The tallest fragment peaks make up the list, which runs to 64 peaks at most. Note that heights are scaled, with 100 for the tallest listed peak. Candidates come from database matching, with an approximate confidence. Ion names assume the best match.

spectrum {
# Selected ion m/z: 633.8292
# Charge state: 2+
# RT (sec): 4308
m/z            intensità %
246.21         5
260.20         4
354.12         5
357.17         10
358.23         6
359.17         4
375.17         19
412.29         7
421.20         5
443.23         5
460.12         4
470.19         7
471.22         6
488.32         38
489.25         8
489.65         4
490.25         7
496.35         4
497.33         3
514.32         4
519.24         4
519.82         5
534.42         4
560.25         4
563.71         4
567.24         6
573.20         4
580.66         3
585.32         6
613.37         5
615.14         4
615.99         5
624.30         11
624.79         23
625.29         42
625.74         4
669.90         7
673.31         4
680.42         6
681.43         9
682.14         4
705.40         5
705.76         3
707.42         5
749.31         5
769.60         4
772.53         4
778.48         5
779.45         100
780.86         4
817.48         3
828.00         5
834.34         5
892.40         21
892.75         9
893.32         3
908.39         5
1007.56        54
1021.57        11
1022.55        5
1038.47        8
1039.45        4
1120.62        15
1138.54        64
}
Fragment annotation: 246.21 -> y2 +VK, 519.24 -> y4 +C(cam)I, 779.45 -> y6 +PY, 892.40 -> y7 +I, 1007.56 -> y8 +D, 1138.54 -> y9 +M, 260.20 -> b2 +KM, 375.17 -> b3 +D, 488.32 -> b4 +I, 585.32 -> b5 +P, 908.39 -> b7 +YC(cam), 1021.57 -> b8 +I, 1120.62 -> b9 +V, 357.17 -> b3-18, 470.19 -> b4-18, 567.24 -> b5-18, 625.29 -> parent-18^2, 489.25 -> b4 13C, 1022.55 -> b8 13C
Putative peptide: KMDIPYC(cam)IVK
Assignment confidence: 0.99
Alternative assignments: none close
Error: -5.8 ppm | Cleavages seen: 9 of 9 | Measured neutral mass: 1265.644 Da

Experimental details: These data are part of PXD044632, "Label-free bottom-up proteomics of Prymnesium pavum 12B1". The specimen is from Prymnesium parvum. Sample conditions: strain: 12B1; material: lyophilized cell pellet; extract: tryptic peptides (urea/SDS lysate). Digestion enzyme: trypsin. Peptides were fragmented with CID and the spectra were recorded on Orbitrap Fusion. Fragment masses are of low resolution, good to about 0.5 m/z.